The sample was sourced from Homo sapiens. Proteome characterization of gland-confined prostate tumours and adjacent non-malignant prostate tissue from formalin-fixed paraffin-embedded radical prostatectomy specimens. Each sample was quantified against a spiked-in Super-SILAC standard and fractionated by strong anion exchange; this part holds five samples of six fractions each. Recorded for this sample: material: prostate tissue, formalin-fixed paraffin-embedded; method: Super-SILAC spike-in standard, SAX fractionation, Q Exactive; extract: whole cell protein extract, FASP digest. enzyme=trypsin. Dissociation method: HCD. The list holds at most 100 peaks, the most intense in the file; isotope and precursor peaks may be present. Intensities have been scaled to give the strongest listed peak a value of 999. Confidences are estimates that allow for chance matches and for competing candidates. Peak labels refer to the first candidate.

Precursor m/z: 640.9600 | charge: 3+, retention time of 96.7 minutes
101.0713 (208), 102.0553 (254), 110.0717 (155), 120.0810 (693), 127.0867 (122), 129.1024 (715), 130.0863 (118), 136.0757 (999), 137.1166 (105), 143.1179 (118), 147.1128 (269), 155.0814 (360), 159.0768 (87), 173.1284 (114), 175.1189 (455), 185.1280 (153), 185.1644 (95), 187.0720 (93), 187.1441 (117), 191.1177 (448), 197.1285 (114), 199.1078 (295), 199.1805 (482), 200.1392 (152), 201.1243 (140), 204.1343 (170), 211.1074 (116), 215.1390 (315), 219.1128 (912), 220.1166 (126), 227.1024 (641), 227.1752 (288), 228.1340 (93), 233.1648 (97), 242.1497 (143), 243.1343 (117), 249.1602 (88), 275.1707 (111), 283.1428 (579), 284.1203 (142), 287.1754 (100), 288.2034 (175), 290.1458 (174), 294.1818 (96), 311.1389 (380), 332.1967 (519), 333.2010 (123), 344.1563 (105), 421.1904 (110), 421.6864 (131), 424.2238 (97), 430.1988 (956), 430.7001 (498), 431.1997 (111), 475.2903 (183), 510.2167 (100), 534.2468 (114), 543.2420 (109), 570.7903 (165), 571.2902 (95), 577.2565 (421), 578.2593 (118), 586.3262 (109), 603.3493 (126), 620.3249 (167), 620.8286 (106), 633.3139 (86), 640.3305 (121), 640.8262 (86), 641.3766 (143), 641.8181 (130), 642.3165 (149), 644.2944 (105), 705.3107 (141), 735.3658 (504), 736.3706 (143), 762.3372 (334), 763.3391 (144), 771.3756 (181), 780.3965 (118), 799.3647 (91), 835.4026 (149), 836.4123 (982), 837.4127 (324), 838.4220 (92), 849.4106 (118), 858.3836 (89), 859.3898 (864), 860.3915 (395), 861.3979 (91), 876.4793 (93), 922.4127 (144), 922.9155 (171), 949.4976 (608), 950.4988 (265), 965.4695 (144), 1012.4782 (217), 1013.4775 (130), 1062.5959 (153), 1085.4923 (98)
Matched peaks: 101.0713 [immonium Q], 102.0553 [immonium E], 120.0810 [immonium F], 136.0757 [immonium Y], 175.1189 [y1], 283.1428 [a2], 290.1458 [y2], 311.1389 [b2], 344.1563 [y6-H2O^2+], 421.1904 [y8-H2O^2+], 421.6864 [y8-NH3^2+], 424.2238 [b3], 430.1988 [y8^2+], 430.7001 [y8^2+ iso1], 431.1997 [y8^2+ iso2], 534.2468 [y10-H2O^2+], 543.2420 [y10^2+], 577.2565 [y5], 578.2593 [y5 iso1], 705.3107 [y6], 762.3372 [y7], 763.3391 [y7 iso1], 835.4026 [b7], 836.4123 [b7 iso1], 837.4127 [b7 iso2], 838.4220 [b7 iso3], 859.3898 [y8], 860.3915 [y8 iso1], 861.3979 [y8 iso2], 1085.4923 [y10]
Proposed peptide: FYLQGPEPEPGQGTEDR with an M+1 precursor
Estimated confidence: highly likely
Next best: FYLQ(+0.98)GPEPEPGQGTEDR (less likely)
The 1 Da shift has two readings: isotope or deamidation.
Mods: none | Formula: C84H122N22O30 | Calculated mass: 1918.8697 Da | Intensity explained: 43% | Bond coverage: 9 of 16 | Protein match: Laminin subunit alpha-5 (LAMA5, O15230) | Residues: 2764-2780